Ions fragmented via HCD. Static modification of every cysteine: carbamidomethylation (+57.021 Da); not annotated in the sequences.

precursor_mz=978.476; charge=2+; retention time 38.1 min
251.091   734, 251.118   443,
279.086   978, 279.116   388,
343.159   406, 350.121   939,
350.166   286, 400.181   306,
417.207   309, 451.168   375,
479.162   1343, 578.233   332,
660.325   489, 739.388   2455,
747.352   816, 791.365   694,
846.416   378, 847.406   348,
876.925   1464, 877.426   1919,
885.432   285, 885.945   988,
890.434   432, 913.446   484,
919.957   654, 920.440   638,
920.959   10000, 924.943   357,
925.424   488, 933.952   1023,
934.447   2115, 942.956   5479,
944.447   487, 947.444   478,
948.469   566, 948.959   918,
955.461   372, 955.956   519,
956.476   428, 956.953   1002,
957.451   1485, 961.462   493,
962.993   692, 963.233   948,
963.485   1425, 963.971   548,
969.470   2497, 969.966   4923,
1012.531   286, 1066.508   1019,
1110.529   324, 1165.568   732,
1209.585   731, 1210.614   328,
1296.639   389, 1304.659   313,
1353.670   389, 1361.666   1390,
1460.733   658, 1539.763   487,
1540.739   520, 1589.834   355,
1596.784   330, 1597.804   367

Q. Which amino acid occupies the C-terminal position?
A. Alanine, written A.

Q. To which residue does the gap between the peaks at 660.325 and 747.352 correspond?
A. Observed difference: 87.027. Matching residue: serine (S). Residue mass: 87.032.

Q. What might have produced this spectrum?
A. DYAEVGRVGYVSGWGRNA [almost certain]

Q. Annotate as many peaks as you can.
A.
ion	m/z
y6	660.325
y14^2+	739.388
y7	747.352
b7	791.365
y8	846.416
b16^2+	876.925
b16^2+ isotope	877.426
b8	890.434
y17^2+	920.959
b17-H2O^2+	924.943
b17-NH3^2+	925.424
b17^2+	933.952
b17^2+ isotope	934.447
b9	947.444
parent-H2O^2+	969.470
parent-NH3^2+	969.966
y10	1066.508
b10	1110.529
y11	1165.568
b11	1209.585
b12	1296.639
y12-NH3	1304.659
b13	1353.670
y13-NH3	1361.666
y14-NH3	1460.733

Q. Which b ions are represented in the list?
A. b7, b8, b9, b10, b11, b12, b13, b16 and b17.

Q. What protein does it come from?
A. Haptoglobin (HP, P00738), residues 271 to 288.